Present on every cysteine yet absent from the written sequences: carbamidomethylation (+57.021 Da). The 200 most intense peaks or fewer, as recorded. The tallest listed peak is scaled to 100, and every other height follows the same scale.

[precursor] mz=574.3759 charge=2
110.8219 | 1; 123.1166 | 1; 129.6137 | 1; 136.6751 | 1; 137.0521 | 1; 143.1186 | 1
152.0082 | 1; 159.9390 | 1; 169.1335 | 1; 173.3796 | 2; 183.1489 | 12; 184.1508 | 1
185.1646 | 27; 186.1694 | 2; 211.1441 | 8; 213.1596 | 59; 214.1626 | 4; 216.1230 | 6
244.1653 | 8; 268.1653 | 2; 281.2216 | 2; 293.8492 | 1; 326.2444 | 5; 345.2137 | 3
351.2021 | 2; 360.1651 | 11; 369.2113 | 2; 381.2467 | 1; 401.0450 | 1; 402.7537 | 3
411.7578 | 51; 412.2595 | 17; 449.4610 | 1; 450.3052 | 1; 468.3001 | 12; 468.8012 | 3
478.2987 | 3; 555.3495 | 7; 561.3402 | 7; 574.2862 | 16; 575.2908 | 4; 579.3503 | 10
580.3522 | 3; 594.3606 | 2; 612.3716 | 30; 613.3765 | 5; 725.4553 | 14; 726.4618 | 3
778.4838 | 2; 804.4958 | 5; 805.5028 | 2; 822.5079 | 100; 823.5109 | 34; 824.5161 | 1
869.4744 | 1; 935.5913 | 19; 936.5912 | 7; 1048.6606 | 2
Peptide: VLLPIGPLTPK
Confidence: secure, 99%
PTMs: none; Formula: C56H98N12O13; Calculated mass: 1146.7376 Da; Mass error: -0.3 ppm; Intensity explained: 87%; Bond coverage: 7 of 10; Species: Ferrimicrobium acidiphilum; Precursor neutral mass: 1146.737 Da; Order taken from the database: V1-L2, P7-L8, P10-K11
Matched peaks: 183.15 (LP-28 internal), 184.15 (LP-28 internal 13C), 185.16 (a2), 186.17 (a2 13C), 211.14 (LP internal), 213.16 (b2), 214.16 (b2 13C), 244.17 (y2), 268.17 (PIG internal), 326.24 (b3), 345.21 (y3), 369.21 (GPLT internal), 381.25 (LPIG internal), 402.75 (y8-18^2), 411.76 (y8^2), 412.26 (y8^2 13C), 468.30 (y9^2), 468.80 (y9^2 13C), 478.30 (PIGPL internal), 555.35 (y5), 579.35 (PIGPLT internal), 580.35 (PIGPLT internal 13C), 594.36 (y6-18), 612.37 (y6), 613.38 (y6 13C), 725.46 (y7), 726.46 (y7 13C), 804.50 (y8-18), 805.50 (y8-18 13C), 822.51 (y8), 823.51 (y8 13C), 824.52 (y8 13C2), 935.59 (y9), 936.59 (y9 13C)

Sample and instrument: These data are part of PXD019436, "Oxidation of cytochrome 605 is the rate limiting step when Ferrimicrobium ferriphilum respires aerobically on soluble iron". This one is from Ferrimicrobium acidiphilum DSM 19497. Recorded for this sample: strain: DSM 19497; material: cells. Digestion of the proteins employed trypsin. The peptide ions were fragmented by HCD; the mass spectrometer was Orbitrap Fusion.